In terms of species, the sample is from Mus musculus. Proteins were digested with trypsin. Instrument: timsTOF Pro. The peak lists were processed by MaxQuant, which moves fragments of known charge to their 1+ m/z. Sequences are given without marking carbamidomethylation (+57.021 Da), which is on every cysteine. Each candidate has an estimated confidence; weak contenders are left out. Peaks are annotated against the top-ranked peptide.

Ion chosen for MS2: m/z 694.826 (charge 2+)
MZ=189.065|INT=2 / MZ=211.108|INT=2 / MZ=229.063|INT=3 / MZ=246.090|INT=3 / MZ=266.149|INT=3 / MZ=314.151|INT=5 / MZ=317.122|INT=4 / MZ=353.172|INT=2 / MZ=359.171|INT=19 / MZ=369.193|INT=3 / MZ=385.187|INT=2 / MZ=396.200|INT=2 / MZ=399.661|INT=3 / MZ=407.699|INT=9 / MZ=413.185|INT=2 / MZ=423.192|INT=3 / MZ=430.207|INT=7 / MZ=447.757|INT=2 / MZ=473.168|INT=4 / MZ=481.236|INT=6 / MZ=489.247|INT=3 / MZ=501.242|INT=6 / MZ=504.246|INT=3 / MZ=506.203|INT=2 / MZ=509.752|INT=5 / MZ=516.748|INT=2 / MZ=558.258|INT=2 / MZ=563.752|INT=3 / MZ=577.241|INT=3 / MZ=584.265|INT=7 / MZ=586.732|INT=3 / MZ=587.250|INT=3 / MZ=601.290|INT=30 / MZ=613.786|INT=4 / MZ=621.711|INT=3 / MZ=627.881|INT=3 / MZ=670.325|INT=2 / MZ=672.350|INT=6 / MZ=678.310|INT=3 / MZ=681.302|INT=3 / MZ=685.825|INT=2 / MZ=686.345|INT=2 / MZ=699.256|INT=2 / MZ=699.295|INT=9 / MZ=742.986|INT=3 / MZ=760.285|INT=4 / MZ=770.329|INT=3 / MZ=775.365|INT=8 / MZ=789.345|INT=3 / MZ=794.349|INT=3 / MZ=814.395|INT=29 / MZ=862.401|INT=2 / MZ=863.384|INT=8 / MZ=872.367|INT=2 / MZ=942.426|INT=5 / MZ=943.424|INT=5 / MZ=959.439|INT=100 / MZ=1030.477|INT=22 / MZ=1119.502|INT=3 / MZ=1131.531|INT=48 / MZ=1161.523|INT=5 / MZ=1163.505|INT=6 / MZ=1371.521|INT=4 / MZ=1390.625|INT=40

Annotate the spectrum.
y(4) 504.246
y(5) +P 601.290
y(7) +SS 775.365
y(8) +S 862.401
y(9) +P 959.439
y(10) +A 1030.477
y(11) +M 1161.523
b(3) +LNM 359.171
b(4) +A 430.207
y(5)-NH3 584.265
y(6)-H2O 670.325
y(8)-NH3^2 423.192
y(9)-NH3 942.426
b(2)-NH3 211.108
b(4)-NH3 413.185
prec-H2O^2 685.825
internal NM 246.090
y(9)-NH3 M+1 943.424

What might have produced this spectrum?
LNMAPSSSPQDNK
Confidence in the match: 99%

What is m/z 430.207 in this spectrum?
For m/z 430.207, the assignment is b(4): the first 4 residues (LNMA), charge 1+.

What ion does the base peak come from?
For m/z 959.439, the assignment is y(9): the last 9 residues (PSSSPQDNK), charge 1+.